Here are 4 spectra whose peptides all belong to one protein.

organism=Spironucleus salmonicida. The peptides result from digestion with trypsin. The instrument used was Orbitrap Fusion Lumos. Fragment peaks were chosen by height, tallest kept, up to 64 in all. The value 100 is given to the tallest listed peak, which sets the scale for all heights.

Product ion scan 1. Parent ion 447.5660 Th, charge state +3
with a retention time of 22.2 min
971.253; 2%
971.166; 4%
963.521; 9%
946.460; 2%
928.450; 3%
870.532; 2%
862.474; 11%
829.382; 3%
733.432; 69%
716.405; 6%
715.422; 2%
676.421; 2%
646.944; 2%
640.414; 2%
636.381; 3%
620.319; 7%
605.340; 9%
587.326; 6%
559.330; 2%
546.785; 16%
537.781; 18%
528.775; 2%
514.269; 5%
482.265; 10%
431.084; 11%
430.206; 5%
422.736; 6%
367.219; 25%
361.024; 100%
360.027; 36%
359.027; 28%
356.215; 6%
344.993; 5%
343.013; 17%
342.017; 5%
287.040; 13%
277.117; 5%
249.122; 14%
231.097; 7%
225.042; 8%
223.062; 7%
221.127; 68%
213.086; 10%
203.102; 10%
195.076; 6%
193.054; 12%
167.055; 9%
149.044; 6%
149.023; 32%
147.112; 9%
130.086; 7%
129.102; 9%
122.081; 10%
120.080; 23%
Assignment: TFETEPFRSVK (firm)
Ions assigned: 120.080 Imm-F, 129.102 y(1)-H2O, 130.086 y(1)-NH3, 147.112 y(1), 203.102 int(ET-CO), 213.086 int(ET-H2O), 221.127 a(2), 231.097 int(ET), 249.122 b(2), 277.117 int(FE), 367.219 y(6)^2, 422.736 y(7)-H2O^2, 482.265 y(8)^2, 537.781 y(9)-H2O^2, 546.785 y(9)^2, 587.326 int(PFRSV), 620.319 y(10)^2, 636.381 y(5), 715.422 y(6)-H2O, 716.405 y(6)-NH3, 733.432 y(6), 862.474 y(7), 963.521 y(8)

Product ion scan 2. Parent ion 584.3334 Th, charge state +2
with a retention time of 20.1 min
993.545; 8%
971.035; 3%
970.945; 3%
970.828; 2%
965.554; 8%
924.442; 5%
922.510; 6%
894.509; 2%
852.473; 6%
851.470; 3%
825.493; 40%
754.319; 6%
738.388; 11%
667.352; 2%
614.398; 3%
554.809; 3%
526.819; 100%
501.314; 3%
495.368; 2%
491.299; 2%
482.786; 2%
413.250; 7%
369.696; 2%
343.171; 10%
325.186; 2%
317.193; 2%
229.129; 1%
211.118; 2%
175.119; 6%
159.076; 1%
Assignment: DARPNIALAAR (firm)
Ions assigned: 159.076 a(2), 175.119 y(1), 229.129 y(2)-NH3, 317.193 y(3), 325.186 int(PNI), 343.171 b(3), 369.696 b(7)^2, 413.250 y(8)^2, 482.786 y(9)-NH3^2, 491.299 y(9)^2, 501.314 y(5), 526.819 y(10)^2, 614.398 y(6), 667.352 b(6), 738.388 b(7), 825.493 y(8), 851.470 b(8), 894.509 a(9), 922.510 b(9), 965.554 a(10), 993.545 b(10)

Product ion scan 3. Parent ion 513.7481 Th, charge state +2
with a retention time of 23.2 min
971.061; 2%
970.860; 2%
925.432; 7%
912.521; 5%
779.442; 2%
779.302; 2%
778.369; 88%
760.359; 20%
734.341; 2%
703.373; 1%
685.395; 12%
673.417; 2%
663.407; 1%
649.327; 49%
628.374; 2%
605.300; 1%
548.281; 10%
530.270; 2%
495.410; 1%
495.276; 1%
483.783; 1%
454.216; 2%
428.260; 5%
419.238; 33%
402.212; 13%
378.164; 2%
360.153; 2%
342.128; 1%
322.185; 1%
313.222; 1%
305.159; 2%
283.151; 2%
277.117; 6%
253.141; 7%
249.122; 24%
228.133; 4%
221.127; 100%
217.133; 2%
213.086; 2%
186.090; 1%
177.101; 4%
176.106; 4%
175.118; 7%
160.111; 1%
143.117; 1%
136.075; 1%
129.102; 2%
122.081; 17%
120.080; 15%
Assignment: TFETEPFR (firm)
Ions assigned: 120.080 Imm-F, 175.118 y(1), 221.127 a(2), 249.122 b(2), 277.117 int(FE), 305.159 y(2)-NH3, 322.185 y(2), 360.153 b(3)-H2O, 378.164 b(3), 402.212 y(3)-NH3, 419.238 y(3), 454.216 y(7)-H2O^2, 530.270 y(4)-H2O, 548.281 y(4), 649.327 y(5), 760.359 y(6)-H2O, 778.369 y(6), 925.432 y(7)

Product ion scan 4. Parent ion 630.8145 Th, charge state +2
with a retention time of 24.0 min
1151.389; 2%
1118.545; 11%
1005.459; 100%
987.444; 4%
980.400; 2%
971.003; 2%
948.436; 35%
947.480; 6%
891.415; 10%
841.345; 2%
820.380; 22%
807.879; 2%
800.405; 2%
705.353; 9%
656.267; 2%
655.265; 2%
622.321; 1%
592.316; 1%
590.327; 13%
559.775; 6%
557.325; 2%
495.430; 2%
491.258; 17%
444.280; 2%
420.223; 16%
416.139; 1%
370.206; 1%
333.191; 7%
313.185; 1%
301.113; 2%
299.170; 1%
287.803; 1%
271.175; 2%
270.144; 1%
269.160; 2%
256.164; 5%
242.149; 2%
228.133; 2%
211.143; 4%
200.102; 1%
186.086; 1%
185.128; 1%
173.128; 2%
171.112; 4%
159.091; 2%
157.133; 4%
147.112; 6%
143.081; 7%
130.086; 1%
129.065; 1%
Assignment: AALGGADDVASWK (firm)
Ions assigned: 129.065 int(GA), 130.086 y(1)-NH3, 143.081 b(2), 147.112 y(1), 157.133 int(AL-CO), 159.091 Imm-W, 171.112 int(LG), 185.128 int(AL), 186.086 int(GGA), 228.133 int(LGG), 242.149 int(ALG), 256.164 b(3), 299.170 int(ALGG), 301.113 int(GGAD), 313.185 b(4), 333.191 y(2), 370.206 b(5), 420.223 y(3), 491.258 y(4), 559.775 y(11)^2, 590.327 y(5), 705.353 y(6), 820.380 y(7), 891.415 y(8), 948.436 y(9), 987.444 y(10)-H2O, 1005.459 y(10), 1118.545 y(11)

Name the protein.
Coatomer beta subunit (SS50377_15416, V6LV94).

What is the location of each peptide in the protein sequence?
TFETEPFR (381-388), TFETEPFRSVK (381-391), DARPNIALAAR (766-776), AALGGADDVASWK (797-809).

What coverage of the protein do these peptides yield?
35 of 819 residues; coverage 4%.